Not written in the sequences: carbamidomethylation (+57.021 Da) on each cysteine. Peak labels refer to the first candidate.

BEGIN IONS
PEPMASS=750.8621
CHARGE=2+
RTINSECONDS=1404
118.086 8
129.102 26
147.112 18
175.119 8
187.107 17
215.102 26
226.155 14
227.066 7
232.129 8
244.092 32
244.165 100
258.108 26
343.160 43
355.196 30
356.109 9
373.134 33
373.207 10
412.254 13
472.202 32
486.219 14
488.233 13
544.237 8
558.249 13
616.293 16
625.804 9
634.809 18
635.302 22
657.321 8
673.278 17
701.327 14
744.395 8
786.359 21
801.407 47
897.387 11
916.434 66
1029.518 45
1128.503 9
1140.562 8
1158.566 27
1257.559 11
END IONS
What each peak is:
| m/z | ion |
|---|---|
| 129.10 | y1-H2O |
| 147.11 | y1 |
| 187.11 | a2 |
| 215.10 | b2 |
| 226.16 | y2-H2O |
| 244.09 | internal DQ |
| 244.17 | y2 |
| 258.11 | internal QE |
| 343.16 | b3 |
| 355.20 | y3-H2O |
| 373.13 | internal DQE |
| 373.21 | y3 |
| 472.20 | b4 |
| 486.22 | internal DQEL |
| 488.23 | y4 |
| 616.29 | y5 |
| 634.81 | y11-H2O²⁺ |
| 635.30 | y11-NH3²⁺ |
| 701.33 | y12²⁺ |
| 801.41 | y7 |
| 916.43 | y8 |
| 1029.52 | y9 |
| 1128.50 | b10 |
| 1158.57 | y10 |
| 1257.56 | b11 |
Top candidate: VDQELN(deam)GKQDEPK
Confidence in the match: firm
Alternatives: none found
Chemical formula: C62H101N17O26
Precursor error: -0.5 ppm
Intensity explained: 82%
Organism: Homo sapiens
Precursor neutral mass: 1499.710 Da
Order not fixed by the main ion series: G7-K8

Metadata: Source organism: Homo sapiens. Which fragmentation method? HCD.